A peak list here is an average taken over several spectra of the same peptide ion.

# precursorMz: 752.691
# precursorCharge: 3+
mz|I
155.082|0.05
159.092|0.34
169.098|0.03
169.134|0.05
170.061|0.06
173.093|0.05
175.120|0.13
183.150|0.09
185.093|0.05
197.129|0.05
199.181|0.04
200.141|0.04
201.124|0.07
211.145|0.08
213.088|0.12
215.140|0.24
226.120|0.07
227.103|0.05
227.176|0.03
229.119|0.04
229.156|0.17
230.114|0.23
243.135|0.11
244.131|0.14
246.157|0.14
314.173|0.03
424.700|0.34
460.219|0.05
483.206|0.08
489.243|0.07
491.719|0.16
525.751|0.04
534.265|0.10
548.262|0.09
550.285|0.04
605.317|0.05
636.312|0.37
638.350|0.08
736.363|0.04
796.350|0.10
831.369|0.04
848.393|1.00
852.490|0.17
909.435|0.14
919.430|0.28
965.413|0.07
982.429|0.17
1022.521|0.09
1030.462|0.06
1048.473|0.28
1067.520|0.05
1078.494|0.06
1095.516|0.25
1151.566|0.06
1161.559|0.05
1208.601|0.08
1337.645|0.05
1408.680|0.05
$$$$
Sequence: WPLAHMMDLLEAPDFNEAR
Assignment confidence: 99%
Modifications: none
Theoretical neutral mass: 2255.0503 Da
Intensity explained: 72%
Backbone bonds with an ion: 11 of 18
Residues the ladder does not order: W1-H5, M7-D8, P13-D14, N16-E17
Peak identities: y1+ (175.120), y2+ (246.157), y4+ (489.243), y5+ (636.312), y7+ (848.393), y7++ (424.700), y8+ (919.430), y8++ (460.219), y9+ (1048.473), y10+ (1161.559), b5+ (605.317), b6+ (736.363), b8+ (982.429), b8++ (491.719), b9+ (1095.516), b9++ (548.262), b10+ (1208.601), b11+ (1337.645), b12+ (1408.680), y7-NH3+ (831.369), y9-H2O+ (1030.462), a9+ (1067.520), internal-AP (169.098), internal-PL-CO (183.150), internal-PD-CO (185.093), internal-LL-CO (199.181), internal-DL-CO (201.124), internal-PL (211.145), internal-PD (213.088), internal-LE-CO (215.140), internal-LL (227.176), internal-DL (229.119), internal-LE (243.135), internal-LEA (314.173), internal-PLAHM (550.285), imm W (159.092)

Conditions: Sample source (organism): Escherichia coli. Fragmentation was carried out by HCD.